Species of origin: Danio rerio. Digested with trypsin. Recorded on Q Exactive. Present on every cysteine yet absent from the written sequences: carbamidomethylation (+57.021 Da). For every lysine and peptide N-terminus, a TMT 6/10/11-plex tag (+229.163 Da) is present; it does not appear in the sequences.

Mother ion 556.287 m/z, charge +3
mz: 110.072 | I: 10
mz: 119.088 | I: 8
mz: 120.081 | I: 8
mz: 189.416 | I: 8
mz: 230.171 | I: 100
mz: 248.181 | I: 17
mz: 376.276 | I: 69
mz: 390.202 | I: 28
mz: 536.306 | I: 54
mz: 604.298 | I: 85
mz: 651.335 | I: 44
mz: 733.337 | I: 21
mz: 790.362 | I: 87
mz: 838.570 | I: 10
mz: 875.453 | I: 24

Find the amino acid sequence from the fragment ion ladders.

A neutral mass of 1665.839 Da follows from the precursor at m/z 556.287 with charge 3+.

Take water plus a proton (19.018) as the start and read the y series from the C-terminus:
y1 376.276: +357.258 = K(+229.16)
y2 536.306: +160.030 = C(+57.02)
y3 651.335: +115.029 = D
Spacing between the final y ion and MH+: 1015.51 = an open gap

Series: b; read from: N-terminus; start: a proton (1.007):
b1 390.202: +389.195 = C(+57.02) with the terminal +229.16
b3 604.298: +214.096 = a gap that may be D + V (this step gives no order)
b4 733.337: +129.039 = E
b5 790.362: +57.025 = G

The complement of y 651.335 lies 226.16 from b 790.362: a mass that would fit L/I + L/I

Putting the steps together: C{214.096}EG{226.16}DCK. This is not a full sequence.

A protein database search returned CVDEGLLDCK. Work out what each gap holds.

VD weighs 214.095, for the gap of 214.096.
LL weighs 226.168, for the gap of 226.16.
The whole peptide comes to 1665.847 Da, against 1665.839 measured.

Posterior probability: 0.99
Identified fragments: {"cleaved tag": 230.17, "b5": 790.36, "b3": 604.30, "y1": 376.28, "y2": 536.31, "y3": 651.34, "b1": 390.20, "b4": 733.34}